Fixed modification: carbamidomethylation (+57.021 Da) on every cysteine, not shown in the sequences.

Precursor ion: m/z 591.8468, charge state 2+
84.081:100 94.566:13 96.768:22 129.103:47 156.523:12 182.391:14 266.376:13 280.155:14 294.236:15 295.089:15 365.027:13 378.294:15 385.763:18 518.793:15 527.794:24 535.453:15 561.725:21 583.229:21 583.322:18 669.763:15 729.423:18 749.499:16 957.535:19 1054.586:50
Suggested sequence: KPDLSPELRK, probability 90%
PTMs: none | Calculated mass: 1181.6768 Da | Backbone bonds with an ion: 4 of 9 | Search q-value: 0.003 | Source protein: Alpha-1-acid glycoprotein (Orm1, P02764) | Position in protein: 148-157 | Organism: Rattus norvegicus | Observed mass: 1181.679 Da | Stretches of unproven order: D3-L4, S5-R9
Interpreted peaks: 729.42 is y6; 957.54 is y8 +DL; 1054.59 is y9 +P; 527.79 is y9^2+; 518.79 is b9^2+; 129.10 is y1-18; 84.08 is immonium K-17

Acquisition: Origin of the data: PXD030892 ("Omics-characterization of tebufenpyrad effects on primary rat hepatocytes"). The analysed material came from Rattus norvegicus. The sample: treatment: vehicle (DMSO); dose: 0 µM (1% DMSO); time: 24 h. enzyme=trypsin. Instrument: Q Exactive.